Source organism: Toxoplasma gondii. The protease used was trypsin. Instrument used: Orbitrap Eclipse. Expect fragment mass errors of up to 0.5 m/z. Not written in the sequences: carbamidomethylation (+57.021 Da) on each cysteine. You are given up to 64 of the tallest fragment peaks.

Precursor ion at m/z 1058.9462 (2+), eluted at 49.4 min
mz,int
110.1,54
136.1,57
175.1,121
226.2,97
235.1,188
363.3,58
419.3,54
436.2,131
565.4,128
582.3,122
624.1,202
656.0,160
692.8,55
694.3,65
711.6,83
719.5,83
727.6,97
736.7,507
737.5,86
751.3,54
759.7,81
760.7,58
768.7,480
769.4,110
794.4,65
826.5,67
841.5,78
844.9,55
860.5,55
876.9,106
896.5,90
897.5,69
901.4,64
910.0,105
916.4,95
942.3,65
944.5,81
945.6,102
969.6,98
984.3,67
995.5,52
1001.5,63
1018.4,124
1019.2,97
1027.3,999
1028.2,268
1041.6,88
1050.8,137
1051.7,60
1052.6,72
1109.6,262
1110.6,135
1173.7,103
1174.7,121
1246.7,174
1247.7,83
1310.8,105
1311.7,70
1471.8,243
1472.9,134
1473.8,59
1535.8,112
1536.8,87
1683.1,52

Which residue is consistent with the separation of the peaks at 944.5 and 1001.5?
Observed difference: 57.0. Matching residue: glycine (G). Residue mass: 57.0.

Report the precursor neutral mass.
2115.878 Da. Working: subtract the proton mass 1.00728 from the m/z, then multiply by 2.

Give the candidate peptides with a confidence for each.
YAMTDPQHGM(ox)QFEEFNR (0.99)

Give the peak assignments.
immonium H (110.1), y1 (175.1), b2 (235.1), y3-NH3 (419.3), y3 (436.2), y4 (565.4), b5 (582.3), y10^2 (656.0), y5 (694.3), y12^2 (768.7), y6 (841.5), y15^2 (942.3), b8 (944.5), y7 (969.6), b9-NH3 (984.3), b9 (1001.5), y9 (1173.7), y10 (1310.8), y10 iso1 (1311.7), y12 (1535.8), y12 iso1 (1536.8)

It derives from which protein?
COPI associated protein, putative (TGME49_260500, A0A125YRL0), residues 206 to 222.

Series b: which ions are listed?
b2, b5, b8 and b9.

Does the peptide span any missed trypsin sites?
None.